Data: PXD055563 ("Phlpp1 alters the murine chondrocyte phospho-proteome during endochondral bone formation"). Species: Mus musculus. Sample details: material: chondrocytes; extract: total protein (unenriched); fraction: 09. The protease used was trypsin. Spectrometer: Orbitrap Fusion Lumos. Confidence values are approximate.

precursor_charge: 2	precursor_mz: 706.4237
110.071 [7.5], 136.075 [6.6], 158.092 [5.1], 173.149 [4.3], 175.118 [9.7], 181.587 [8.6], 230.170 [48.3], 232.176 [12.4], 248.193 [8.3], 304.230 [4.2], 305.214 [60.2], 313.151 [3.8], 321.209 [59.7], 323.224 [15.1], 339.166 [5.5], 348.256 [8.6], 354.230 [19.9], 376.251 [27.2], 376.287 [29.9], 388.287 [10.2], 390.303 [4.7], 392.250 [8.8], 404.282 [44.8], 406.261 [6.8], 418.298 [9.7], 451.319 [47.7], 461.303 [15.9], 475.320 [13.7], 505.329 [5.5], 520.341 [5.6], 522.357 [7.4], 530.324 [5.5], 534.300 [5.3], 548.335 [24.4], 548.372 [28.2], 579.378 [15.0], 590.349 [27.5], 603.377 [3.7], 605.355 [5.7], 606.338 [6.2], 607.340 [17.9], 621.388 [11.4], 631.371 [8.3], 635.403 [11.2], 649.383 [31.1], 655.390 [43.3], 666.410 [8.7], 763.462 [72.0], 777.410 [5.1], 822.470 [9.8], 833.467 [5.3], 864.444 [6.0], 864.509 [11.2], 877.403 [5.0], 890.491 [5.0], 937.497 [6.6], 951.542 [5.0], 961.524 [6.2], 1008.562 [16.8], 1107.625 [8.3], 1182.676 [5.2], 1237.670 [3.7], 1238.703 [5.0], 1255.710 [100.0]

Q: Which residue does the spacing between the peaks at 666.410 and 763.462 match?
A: Spacing 97.052 -> proline (P), residue mass 97.053.

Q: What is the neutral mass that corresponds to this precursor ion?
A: That works out to 1410.833 Da: (m/z − 1.00728) × 2.

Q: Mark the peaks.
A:
451.319 → y1
522.357 → y2
579.378 → y3
666.410 → y4
763.462 → y5
864.509 → y6
951.542 → y7
1008.562 → y8
404.282 → b1
461.303 → b2
548.335 → b3
649.383 → b4
833.467 → b6
890.491 → b7
961.524 → b8
505.329 → y2-NH3
530.324 → b3-H2O
631.371 → b4-H2O
376.287 → a1
520.341 → a3
621.388 → a4
313.151 → internal PSGA
305.214 → intact tag

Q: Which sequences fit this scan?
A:
1) (tmtpro)-VGSTPSGAK(tmtpro)	very high, 99%

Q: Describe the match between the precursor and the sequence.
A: Theory gives m/z 706.4237; the error is then +0.1 ppm.

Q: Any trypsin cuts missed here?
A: No site was missed.

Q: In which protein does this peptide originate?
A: Signal transducing adapter molecule 2 (Stam2, O88811), residues 36 to 44.